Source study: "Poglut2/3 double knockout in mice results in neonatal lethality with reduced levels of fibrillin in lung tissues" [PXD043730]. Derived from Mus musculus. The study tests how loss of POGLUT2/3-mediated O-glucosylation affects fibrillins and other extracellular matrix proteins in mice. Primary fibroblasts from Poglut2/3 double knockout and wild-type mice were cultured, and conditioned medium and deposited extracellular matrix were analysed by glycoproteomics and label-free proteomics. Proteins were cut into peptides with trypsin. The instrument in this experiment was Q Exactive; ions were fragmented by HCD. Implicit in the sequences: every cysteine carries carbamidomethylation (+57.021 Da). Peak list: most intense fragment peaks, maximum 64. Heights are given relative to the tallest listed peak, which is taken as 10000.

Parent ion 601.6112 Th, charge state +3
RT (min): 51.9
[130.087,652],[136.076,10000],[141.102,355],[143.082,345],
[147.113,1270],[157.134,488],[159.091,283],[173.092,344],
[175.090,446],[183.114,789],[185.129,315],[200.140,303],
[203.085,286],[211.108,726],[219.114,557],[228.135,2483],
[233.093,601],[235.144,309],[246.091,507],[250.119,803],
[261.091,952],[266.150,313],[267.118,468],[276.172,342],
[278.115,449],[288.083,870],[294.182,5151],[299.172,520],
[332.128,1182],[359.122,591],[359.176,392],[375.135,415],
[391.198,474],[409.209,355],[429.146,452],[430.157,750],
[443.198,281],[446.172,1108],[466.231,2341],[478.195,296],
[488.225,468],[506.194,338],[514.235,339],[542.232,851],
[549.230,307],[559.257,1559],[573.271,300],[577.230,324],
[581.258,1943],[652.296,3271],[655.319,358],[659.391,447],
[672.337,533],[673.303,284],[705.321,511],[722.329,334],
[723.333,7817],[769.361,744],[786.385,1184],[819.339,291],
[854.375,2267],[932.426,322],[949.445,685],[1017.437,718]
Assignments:
147.113: y1 +K
294.182: y2 +F
409.209: y3 +D
466.231: y4 +G
581.258: y5 +D
652.296: y6 +A
723.333: y7 +A
854.375: y8 +M
1017.437: y9 +Y
228.135: b2 +LN
359.176: b3 +M
559.257: b5 +EA
672.337: b6 +I
786.385: b7 +N
949.445: b8 +Y
130.087: y1-NH3
276.172: y2-H2O
391.198: y3-H2O
705.321: y7-H2O
211.108: b2-NH3
542.232: b5-NH3
655.319: b6-NH3
769.361: b7-NH3
932.426: b8-NH3
200.140: a2
143.082: AA internal
157.134: AI-CO internal
175.090: MA-CO internal
185.129: AI internal
203.085: MA internal
246.091: NM internal
250.119: NY-CO internal
261.091: ME internal
278.115: NY internal
288.083: DGD internal
299.172: AIN internal
332.128: MEA internal
359.122: ADGD internal
375.135: NME internal
446.172: NMEA internal
136.076: Y immonium
Peptide candidates:
1. LNMEAINYMAADGDFK - 0.99
Modifications: none
Molecular formula: C78H119N19O26S2
Calculated mass: 1801.8015 Da
Precursor mass error: +5.7 ppm
Intensity explained: 86%
Backbone bonds with an ion: 13 of 15
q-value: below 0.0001
Source protein: Galectin-1 (Lgals1, P16045)
Location: 113-128
Observed mass: 1801.812 Da